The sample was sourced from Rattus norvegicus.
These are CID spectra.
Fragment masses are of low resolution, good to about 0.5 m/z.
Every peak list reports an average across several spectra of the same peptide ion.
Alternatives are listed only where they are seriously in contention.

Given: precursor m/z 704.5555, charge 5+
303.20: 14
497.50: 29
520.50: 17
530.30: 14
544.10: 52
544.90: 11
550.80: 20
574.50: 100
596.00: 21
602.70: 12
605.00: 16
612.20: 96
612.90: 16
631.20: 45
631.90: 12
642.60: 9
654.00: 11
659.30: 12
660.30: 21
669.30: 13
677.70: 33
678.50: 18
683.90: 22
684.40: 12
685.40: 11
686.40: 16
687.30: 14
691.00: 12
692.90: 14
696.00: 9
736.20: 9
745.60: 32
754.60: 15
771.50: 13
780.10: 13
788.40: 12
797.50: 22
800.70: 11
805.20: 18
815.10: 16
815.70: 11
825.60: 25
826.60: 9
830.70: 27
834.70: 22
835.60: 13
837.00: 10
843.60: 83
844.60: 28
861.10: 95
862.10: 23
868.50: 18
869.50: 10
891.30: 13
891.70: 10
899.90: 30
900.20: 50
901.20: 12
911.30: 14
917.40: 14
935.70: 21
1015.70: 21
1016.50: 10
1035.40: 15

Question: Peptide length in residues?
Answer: 32 amino acid residues.

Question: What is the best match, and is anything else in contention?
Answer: HLHHFSTFGGSPLAC[Carbamidomethyl]AIGSAVLEVIEEENLQR (0.99)

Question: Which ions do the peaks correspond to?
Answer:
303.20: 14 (y2)
497.50: 29 (n/a)
520.50: 17 (n/a)
530.30: 14 (y4)
544.10: 52 (n/a)
544.90: 11 (n/a)
550.80: 20 (n/a)
574.50: 100 (b16 3+)
596.00: 21 (n/a)
602.70: 12 (n/a)
605.00: 16 (b11 2+)
612.20: 96 (b17 3+)
612.90: 16 (n/a)
631.20: 45 (b18 3+)
631.90: 12 (n/a)
642.60: 9 (n/a)
654.00: 11 (n/a)
659.30: 12 (y5)
660.30: 21 (n/a)
669.30: 13 (n/a)
677.70: 33 (n/a)
678.50: 18 (n/a)
683.90: 22 (n/a)
684.40: 12 (n/a)
685.40: 11 (n/a)
686.40: 16 (n/a)
687.30: 14 (n/a)
691.00: 12 (n/a)
692.90: 14 (n/a)
696.00: 9 (n/a)
736.20: 9 (n/a)
745.60: 32 (b14 2+)
754.60: 15 (n/a)
771.50: 13 (n/a)
780.10: 13 (n/a)
788.40: 12 (y6)
797.50: 22 (n/a)
800.70: 11 (n/a)
805.20: 18 (n/a)
815.10: 16 (y14 2+)
815.70: 11 (n/a)
825.60: 25 (b15 2+)
826.60: 9 (n/a)
830.70: 27 (n/a)
834.70: 22 (n/a)
835.60: 13 (n/a)
837.00: 10 (n/a)
843.60: 83 (y15 2+)
844.60: 28 (n/a)
861.10: 95 (b16 2+)
862.10: 23 (n/a)
868.50: 18 (n/a)
869.50: 10 (n/a)
891.30: 13 (n/a)
891.70: 10 (n/a)
899.90: 30 (n/a)
900.20: 50 (y16 2+)
901.20: 12 (n/a)
911.30: 14 (n/a)
917.40: 14 (y7)
935.70: 21 (y17 2+)
1015.70: 21 (y18 2+)
1016.50: 10 (n/a)
1035.40: 15 (n/a)

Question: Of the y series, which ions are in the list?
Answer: y2, y4, y5, y6, y7, y14, y15, y16, y17 and y18.

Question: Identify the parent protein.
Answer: Alanine--glyoxylate aminotransferase 2, mitochondrial (Agxt2, Q64565), residues 372 to 403.

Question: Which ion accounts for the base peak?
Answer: The identity of the m/z 574.50 peak is b16 3+: the first 16 residues (HLHHFSTFGGSPLACA), charge 3+.